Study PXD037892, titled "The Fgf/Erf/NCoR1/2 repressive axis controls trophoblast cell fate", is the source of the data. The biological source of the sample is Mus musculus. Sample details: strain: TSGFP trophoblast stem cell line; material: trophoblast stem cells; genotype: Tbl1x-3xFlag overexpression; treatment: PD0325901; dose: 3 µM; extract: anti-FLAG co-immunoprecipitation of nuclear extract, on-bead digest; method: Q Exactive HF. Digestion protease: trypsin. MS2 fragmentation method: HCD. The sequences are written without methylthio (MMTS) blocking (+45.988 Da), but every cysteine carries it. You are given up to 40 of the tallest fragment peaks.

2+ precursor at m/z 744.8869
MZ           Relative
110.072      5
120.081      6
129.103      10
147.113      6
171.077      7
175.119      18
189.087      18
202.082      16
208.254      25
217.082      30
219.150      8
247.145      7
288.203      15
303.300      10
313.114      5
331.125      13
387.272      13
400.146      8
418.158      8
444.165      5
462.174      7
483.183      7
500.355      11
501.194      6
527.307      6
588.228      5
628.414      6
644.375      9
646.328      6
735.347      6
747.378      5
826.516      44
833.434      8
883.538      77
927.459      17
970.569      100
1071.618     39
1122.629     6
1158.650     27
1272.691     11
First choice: SENSTSGPTQLVLR
Chance of being right: 99%
Formula: C61H105N19O24
Bonds covered: 11 of 13
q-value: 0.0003
Taxon: Mus musculus
Neutral mass: 1487.759 Da
Stretches of unproven order: S1-E2, P8-T9
Explained peaks: 175.119: y1, 189.087: a2, 202.082: internal NS, 217.082: b2, 288.203: y2, 313.114: b3-H2O, 331.125: b3, 387.272: y3, 400.146: b4-H2O, 418.158: b4, 500.355: y4, 501.194: b5-H2O, 527.307: y10-H2O++, 588.228: b6-H2O, 628.414: y5, 826.516: y7, 883.538: y8, 970.569: y9, 1071.618: y10, 1158.650: y11, 1272.691: y12